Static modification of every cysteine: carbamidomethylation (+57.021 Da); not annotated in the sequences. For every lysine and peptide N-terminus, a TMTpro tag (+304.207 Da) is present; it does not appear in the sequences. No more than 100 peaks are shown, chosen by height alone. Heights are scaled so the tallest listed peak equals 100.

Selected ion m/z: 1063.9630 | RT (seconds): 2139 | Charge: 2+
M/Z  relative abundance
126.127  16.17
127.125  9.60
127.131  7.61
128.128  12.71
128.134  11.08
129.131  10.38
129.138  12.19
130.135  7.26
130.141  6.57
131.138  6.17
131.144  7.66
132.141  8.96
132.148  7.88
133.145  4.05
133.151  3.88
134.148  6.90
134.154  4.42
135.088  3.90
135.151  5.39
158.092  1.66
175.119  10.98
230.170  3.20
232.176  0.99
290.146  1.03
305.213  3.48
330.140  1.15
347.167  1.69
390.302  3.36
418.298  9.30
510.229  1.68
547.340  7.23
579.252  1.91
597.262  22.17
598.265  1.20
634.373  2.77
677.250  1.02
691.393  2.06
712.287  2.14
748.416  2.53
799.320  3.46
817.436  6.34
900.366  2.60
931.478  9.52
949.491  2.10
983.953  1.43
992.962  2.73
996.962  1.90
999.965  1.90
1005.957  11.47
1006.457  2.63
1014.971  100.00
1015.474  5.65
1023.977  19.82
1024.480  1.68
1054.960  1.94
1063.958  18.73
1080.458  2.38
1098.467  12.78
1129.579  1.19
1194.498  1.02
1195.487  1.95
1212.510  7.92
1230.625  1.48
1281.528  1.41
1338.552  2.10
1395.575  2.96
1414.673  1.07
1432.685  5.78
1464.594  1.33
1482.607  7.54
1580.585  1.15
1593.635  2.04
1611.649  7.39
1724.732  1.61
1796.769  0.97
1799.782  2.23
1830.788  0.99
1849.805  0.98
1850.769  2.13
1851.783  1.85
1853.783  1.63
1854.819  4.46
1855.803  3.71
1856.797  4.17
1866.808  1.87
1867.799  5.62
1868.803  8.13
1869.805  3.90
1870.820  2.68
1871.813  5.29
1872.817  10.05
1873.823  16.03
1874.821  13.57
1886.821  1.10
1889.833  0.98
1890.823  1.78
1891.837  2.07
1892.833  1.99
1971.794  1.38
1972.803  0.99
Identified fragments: 175.119 [y1 +R], 290.146 [y2 +D], 347.167 [y3 +G], 510.229 [y4 +Y], 597.262 [y5 +S], 712.287 [y6 +D], 799.320 [y7 +S], 900.366 [y8 +T], 1098.467 [y10 +PT], 1212.510 [y11 +N], 1580.585 [y15], 418.298 [b1 +L], 547.340 [b2 +E], 634.373 [b3 +S], 691.393 [b4 +G], 748.416 [b5 +G], 158.092 [y1-NH3], 330.140 [y3-NH3], 579.252 [y5-H2O], 1080.458 [y10-H2O], 1194.498 [y11-H2O], 1195.487 [y11-NH3], 1281.528 [y12-H3PO4], 1338.552 [y13-H3PO4], 1395.575 [y14-H3PO4], 1482.607 [y15-H3PO4], 1611.649 [y16-H3PO4], 817.436 [b6-H3PO4], 931.478 [b7-H3PO4], 1129.579 [b9-H3PO4], 1230.625 [b10-H3PO4], 1432.685 [b12-H3PO4], 1854.819 [b16-H3PO4], 390.302 [a1], 1014.971 [precursor-H3PO4²⁺], 1054.960 [precursor-H2O²⁺], 1063.958 [precursor²⁺], 305.213 [whole tag], 126.127 [tag reporter], 127.125 [tag reporter], 127.131 [tag reporter], 128.128 [tag reporter], 128.134 [tag reporter], 129.131 [tag reporter], 129.138 [tag reporter], 130.135 [tag reporter], 130.141 [tag reporter], 131.138 [tag reporter], 131.144 [tag reporter], 132.141 [tag reporter], 132.148 [tag reporter], 133.145 [tag reporter], 133.151 [tag reporter], 134.148 [tag reporter], 134.154 [tag reporter], 135.151 [tag reporter], 598.265 [y5 isotope], 1015.474 [precursor-H3PO4²⁺ isotope]
Putative peptide: LESGGS(ph)NPTTSDSYGDR (confidence 0.99)
Elemental formula: C77[13C]7H133N22[15N]2O38P
Precursor mass error: -0.5 ppm
Matched intensity: 73%
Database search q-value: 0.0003
From protein: Protein phosphatase 1 regulatory subunit 12B (PPP1R12B, O60237)
Residues: 837-853
Observed mass: 2125.911 Da
Order not shown by the fragments: P8-T9

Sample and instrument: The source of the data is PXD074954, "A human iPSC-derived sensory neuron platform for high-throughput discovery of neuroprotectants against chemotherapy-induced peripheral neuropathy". Sample origin: Homo sapiens. The sample: run type: fraction series; extract: Fe-NTA phosphopeptide enrichment; fraction: 7. Cleavage enzyme: trypsin. How were the spectra acquired? On Orbitrap Ascend, using HCD.